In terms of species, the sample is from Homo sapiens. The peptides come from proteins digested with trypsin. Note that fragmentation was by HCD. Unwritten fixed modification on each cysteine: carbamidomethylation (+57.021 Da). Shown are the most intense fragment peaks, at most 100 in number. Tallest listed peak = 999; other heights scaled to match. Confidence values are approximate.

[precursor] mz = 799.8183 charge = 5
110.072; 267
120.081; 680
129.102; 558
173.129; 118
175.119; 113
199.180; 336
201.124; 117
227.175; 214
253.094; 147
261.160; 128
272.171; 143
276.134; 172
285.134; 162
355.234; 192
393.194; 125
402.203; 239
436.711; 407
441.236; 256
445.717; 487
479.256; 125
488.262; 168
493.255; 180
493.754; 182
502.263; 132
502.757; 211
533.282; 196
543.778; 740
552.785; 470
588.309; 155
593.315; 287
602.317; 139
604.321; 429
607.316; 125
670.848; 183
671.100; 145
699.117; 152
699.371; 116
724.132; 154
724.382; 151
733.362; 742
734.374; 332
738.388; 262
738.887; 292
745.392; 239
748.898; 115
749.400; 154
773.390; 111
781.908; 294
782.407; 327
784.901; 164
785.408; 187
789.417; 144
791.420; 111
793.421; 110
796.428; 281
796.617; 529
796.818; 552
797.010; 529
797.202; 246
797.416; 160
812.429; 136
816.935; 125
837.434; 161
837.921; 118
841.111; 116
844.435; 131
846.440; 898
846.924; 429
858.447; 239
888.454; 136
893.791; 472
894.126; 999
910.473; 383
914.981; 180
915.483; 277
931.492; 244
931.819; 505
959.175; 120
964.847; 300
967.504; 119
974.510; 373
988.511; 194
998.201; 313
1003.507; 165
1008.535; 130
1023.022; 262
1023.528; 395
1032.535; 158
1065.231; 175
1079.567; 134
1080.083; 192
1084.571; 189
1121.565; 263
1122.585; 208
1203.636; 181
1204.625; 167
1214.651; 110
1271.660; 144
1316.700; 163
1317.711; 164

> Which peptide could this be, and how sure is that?
RFHFSQSLTVIHDFLFSLKESPEKFQIEANFPR
Posterior probability: 99%

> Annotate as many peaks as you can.
110.072  imm H
120.081  imm F
173.129  internal-SL-CO
175.119  y1
201.124  internal-SL
253.094  internal-HD
261.160  internal-FL
272.171  y2
276.134  internal-FQ
285.134  internal-FH
393.194  b6-H2O 2+
402.203  b6 2+
436.711  b7-H2O 2+
441.236  b3
445.717  b7 2+
493.255  b8-H2O 2+
493.754  b8-NH3 2+
502.263  b8 2+
533.282  y4
543.778  b9-H2O 2+
552.785  b9 2+
588.309  b4
593.315  b10-H2O 2+
602.317  b10 2+
604.321  y5
607.316  y15 3+
733.362  y6
738.388  y12 2+
738.887  y12 2+ iso1
773.390  y13-NH3 2+
781.908  y13 2+
782.407  y13 2+ iso1
784.901  b13 2+
785.408  b13 2+ iso1
796.428  parent-NH3 5+
837.434  y14-H2O 2+
837.921  y14-NH3 2+
846.440  y7
858.447  b14 2+
893.791  y22 3+
894.126  y22 3+ iso1
910.473  y15 2+
914.981  b15 2+
915.483  b15 2+ iso1
931.492  y23 3+
931.819  y23 3+ iso1
974.510  y8
988.511  b16 2+
998.201  y25 3+
1003.507  b8
1023.022  b17-H2O 2+
1023.528  b17-NH3 2+
1079.567  b18-H2O 2+
1121.565  y9
1203.636  b10
1271.660  y21 2+
1316.700  b11
1317.711  b11 iso1